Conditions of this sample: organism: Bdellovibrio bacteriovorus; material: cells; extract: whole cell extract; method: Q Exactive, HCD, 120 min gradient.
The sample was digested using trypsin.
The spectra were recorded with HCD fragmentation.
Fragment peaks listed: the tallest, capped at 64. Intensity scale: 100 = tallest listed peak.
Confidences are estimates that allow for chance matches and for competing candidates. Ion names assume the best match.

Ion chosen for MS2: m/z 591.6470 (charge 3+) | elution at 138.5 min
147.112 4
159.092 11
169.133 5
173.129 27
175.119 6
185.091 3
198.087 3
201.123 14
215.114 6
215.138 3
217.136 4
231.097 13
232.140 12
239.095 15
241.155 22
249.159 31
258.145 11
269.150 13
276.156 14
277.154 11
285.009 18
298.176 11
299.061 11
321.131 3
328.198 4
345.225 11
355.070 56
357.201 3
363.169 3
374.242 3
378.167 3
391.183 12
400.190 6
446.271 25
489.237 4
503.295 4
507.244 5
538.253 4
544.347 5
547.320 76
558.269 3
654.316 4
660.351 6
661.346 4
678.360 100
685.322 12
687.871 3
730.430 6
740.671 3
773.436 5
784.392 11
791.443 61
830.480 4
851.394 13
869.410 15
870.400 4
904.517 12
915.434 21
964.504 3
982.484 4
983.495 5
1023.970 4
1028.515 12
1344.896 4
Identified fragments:
- y1, 175.12
- y2, 232.14
- y3, 345.23
- y4, 446.27
- y5, 547.32
- y6, 678.36
- y7, 791.44
- y8, 904.52
- b2, 277.15
- b4, 507.24
- b5, 654.32
- b7, 869.41
- b8, 982.48
- y2-NH3, 215.11
- y3-NH3, 328.20
- y6-H2O, 660.35
- y7-H2O, 773.44
- b4-H2O, 489.24
- b7-H2O, 851.39
- a2, 249.16
- int. LT, 215.14
- int. TE, 231.10
- int. FSQ, 363.17
- int. TEF, 378.17
- b8 iso1, 983.50
Best candidate: YLTEFSQILMTTLGR
Confidence in the match: 0.99
Alternatives: none close
Modified residues: none | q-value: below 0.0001 | Protein's organism: Bdellovibrio bacteriovorus | Precursor neutral mass: 1771.919 Da